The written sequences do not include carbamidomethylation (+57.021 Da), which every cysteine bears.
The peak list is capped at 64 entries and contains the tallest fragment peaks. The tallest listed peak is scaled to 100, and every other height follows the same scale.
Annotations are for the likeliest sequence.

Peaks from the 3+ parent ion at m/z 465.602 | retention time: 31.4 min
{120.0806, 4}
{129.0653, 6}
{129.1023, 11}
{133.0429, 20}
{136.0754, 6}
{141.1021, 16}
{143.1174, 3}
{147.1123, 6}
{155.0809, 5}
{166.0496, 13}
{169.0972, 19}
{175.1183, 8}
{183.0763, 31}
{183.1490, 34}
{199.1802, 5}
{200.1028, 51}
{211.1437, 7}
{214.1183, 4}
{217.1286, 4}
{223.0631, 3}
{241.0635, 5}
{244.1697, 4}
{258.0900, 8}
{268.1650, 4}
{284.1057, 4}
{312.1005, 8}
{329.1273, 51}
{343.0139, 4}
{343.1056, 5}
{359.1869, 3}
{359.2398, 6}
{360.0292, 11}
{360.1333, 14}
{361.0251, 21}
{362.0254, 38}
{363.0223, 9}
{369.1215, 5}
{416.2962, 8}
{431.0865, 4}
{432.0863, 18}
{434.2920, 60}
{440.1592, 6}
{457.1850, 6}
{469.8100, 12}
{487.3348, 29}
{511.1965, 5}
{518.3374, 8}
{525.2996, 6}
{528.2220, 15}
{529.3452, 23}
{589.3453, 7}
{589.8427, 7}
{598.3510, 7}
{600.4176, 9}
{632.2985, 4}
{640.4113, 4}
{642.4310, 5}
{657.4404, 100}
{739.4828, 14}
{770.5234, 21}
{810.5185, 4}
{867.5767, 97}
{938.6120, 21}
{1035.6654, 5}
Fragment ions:
  657.44 y6
  867.58 y8
  434.29 y8(2+)
  329.13 int. CPA
  200.10 b2
  183.15 int. PI-28
  183.08 b2-17
  487.33 y4
  938.61 y9
  770.52 y7
  133.04 imm C(cam)
  169.10 int. PA
  141.10 int. PA-28
  528.22 b5
  360.13 b3
  469.81 y9(2+)
  129.10 y1-18
  600.42 y5
  258.09 int. CP
  518.34 y10(2+)
  416.30 y3
  211.14 int. PI
  589.84 y11-17(2+)
  598.35 y11(2+)
  440.16 b4-17
  147.11 y1
  457.19 b4
  1035.67 y10
  511.20 b5-17
  343.11 b3-17
  268.17 int. PIG
  244.17 y4(2+)
  640.41 y6-17
Leading candidate: AQCPAPIGLALRK
How sure: 99%
Mods: only the fixed ones | Elemental formula: C61H107N19O16S | Matched intensity: 73% | Bond coverage: 10 of 12 | Neutral mass: 1393.784 Da

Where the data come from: The peptides come from proteins digested with trypsin. Spectrometer: Orbitrap Fusion.